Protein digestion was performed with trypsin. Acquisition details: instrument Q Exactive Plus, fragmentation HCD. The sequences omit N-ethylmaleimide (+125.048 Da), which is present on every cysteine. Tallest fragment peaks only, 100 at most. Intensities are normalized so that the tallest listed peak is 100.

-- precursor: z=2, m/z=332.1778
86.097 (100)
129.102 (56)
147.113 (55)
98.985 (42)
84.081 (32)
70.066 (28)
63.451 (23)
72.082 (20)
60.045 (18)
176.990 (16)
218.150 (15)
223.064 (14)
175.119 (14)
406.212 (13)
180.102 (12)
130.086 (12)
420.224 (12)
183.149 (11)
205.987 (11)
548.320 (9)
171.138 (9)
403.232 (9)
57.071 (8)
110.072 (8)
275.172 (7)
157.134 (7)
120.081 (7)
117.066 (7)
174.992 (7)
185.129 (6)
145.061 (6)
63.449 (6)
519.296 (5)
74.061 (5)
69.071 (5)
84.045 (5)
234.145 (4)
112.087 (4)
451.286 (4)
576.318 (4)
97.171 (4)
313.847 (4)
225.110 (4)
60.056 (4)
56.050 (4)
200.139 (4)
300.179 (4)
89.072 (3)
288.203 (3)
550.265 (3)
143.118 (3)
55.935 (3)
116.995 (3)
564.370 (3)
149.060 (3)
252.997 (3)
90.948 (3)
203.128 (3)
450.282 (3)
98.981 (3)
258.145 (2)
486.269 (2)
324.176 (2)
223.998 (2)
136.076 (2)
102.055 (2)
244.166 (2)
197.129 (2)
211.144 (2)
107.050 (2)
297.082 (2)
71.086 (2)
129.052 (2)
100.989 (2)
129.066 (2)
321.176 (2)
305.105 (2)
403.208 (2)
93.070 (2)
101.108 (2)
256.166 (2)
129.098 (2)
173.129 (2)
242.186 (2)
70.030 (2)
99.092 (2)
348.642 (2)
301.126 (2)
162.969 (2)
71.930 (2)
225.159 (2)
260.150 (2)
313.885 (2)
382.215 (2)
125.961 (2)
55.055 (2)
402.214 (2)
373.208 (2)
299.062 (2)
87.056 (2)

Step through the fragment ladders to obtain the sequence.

Converting the precursor at m/z 332.1778 (2+) to neutral mass gives 662.341 Da.

The y ladder begins at 19.018 (water plus a proton) and is read from the C-terminus:
y1 147.113: +128.095 = K
y2 218.150: +71.037 = A
y3 275.172: +57.022 = G
y4 406.212: +131.040 = M
y5 519.296: +113.084 = L/I
y6 576.318: +57.022 = G
How far from the last y ion to MH+? 87.03 = S

b-ion ladder, read starting at the N-terminus, from a single proton (1.007):
b2 145.061: +144.054 = possibly G + S
b3 258.145: +113.084 = L/I

Peptide matched to the spectrum: SGIMGAK, computed mass 662.342 Da. Note that the steps do not separate L from I.

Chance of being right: 99%
Explained peaks:
- a1, 60.045
- imm K-NH3, 84.081
- imm L/I, 86.097
- imm K, 101.108
- a2, 117.066
- y1-H2O, 129.102
- y1-NH3, 130.086
- b2, 145.061
- y1, 147.113
- y2-H2O, 200.139
- y2, 218.150
- b3, 258.145
- y5++, 260.150
- y3, 275.172
- y4, 406.212
- y5, 519.296
- y6, 576.318